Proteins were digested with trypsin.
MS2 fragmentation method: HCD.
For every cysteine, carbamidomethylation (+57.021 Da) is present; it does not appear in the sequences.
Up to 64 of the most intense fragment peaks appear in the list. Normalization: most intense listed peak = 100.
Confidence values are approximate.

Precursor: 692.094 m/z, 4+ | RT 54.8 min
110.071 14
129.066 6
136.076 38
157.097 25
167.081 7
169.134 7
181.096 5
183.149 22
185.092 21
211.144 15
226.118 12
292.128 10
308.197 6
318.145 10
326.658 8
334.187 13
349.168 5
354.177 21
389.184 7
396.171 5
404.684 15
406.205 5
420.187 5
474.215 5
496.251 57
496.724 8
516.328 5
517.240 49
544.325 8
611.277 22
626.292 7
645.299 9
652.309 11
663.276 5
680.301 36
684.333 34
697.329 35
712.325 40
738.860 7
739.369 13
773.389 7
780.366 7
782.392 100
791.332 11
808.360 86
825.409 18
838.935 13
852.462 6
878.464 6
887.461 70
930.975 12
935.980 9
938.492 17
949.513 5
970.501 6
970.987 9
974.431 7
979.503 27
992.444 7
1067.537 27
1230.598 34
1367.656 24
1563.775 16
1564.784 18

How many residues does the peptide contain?
It has 23 residues.

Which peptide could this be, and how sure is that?
#1 YPQQYQPSPLPVHYELLTDGYTR | probable
#2 PYQQYQPSPLPVHYELLTDGYTR | outside chance

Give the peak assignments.
496.251 = y4 | 611.277 = y5 | 712.325 = y6 | 825.409 = y7 | 938.492 = y8 | 1067.537 = y9 | 1230.598 = y10 | 1367.656 = y11 | 684.333 = y11 2+ | 1563.775 = y13 | 782.392 = y13 2+ | 838.935 = y14 2+ | 887.461 = y15 2+ | 930.975 = y16 2+ | 979.503 = y17 2+ | 389.184 = b3 | 517.240 = b4 | 680.301 = b5 | 808.360 = b6 | 992.444 = b8 | 970.987 = b16 2+ | 773.389 = y13-H2O 2+ | 970.501 = y17-H2O 2+ | 663.276 = b5-NH3 | 791.332 = b6-NH3 | 974.431 = b8-H2O | 652.309 = a5 | 780.366 = a6 | 157.097 = int(PS-CO) | 167.081 = int(PS-H2O) | 183.149 = int(PL-CO) | 185.092 = int(PS) | 211.144 = int(PL) | 226.118 = int(PQ) | 292.128 = int(QY) | 308.197 = int(PLP) | 334.187 = int(PVH) | 354.177 = int(PQQ) | 420.187 = int(QQY) | 544.325 = int(PLPVH) | 626.292 = int(PVHYE) | 645.299 = int(PQQYQ) | 110.071 = Imm-H | 136.076 = Imm-Y | 1564.784 = y13 13C